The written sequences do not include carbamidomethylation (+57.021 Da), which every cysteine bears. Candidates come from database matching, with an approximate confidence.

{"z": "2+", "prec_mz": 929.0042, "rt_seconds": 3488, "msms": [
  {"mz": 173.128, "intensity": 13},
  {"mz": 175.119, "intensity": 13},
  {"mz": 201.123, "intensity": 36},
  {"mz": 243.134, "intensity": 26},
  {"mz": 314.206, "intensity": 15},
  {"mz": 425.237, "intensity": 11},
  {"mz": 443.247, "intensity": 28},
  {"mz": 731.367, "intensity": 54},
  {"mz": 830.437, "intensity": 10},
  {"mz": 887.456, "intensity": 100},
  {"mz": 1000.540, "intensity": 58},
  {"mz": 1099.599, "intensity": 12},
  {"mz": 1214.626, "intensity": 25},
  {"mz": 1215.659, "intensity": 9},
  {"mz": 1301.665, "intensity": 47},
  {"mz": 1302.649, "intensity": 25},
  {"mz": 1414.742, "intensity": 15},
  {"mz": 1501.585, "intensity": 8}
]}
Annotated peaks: 173.128 a_2, 175.119 y_1, 201.123 b_2, 243.134 LE internal, 314.206 b_3, 425.237 b_4-18, 443.247 b_4, 731.367 y_6, 830.437 y_7, 887.456 y_8, 1000.540 y_9, 1099.599 y_10, 1214.626 y_11, 1301.665 y_12, 1414.742 y_13
Sequence: SLLELSDVLGVAQELDR
Estimated confidence: 0.99
PTMs: none; Precursor mass error: +2.6 ppm; Cleavages seen: 11 of 16; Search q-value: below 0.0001; Protein match: asparagine synthase (glutamine-hydrolyzing) (RAM_11165, A0A9R0U7K8); Position in protein: 170-186; Order taken from the database: S1-L2, A12-D16

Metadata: Organism: Amycolatopsis mediterranei S699. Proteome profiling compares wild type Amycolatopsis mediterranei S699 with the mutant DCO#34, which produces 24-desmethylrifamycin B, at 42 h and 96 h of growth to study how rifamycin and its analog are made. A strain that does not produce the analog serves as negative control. Sample details: material: cells. Enzymatic digestion was performed using trypsin. Instrument | Q Exactive.